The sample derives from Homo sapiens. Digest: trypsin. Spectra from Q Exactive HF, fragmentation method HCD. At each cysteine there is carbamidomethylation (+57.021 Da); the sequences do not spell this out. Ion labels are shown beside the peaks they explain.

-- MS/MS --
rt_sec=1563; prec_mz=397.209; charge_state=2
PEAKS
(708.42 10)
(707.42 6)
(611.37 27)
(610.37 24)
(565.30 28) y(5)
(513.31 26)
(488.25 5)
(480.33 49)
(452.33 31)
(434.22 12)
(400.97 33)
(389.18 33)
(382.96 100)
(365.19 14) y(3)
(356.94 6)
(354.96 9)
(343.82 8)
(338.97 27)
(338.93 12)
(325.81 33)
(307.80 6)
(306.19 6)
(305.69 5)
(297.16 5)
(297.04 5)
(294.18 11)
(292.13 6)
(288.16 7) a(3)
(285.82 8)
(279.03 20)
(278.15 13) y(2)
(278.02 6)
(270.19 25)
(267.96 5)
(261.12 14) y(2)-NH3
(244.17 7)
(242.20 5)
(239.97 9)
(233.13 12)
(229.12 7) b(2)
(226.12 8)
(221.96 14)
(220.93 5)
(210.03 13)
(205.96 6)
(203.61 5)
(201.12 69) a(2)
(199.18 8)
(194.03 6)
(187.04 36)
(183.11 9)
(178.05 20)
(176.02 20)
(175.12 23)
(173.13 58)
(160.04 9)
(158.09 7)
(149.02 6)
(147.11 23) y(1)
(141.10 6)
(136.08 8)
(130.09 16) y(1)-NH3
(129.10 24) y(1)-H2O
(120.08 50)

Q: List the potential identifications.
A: DLSLSMK
Posterior probability: 0.95
Likely interfering peptide: RLPLPPPQIR/3 at m/z 396.25, with y(1) 175.12, b(2) 270.19, b(4) 480.33, y(4) 513.31, y(5) 610.37, y(6) 707.42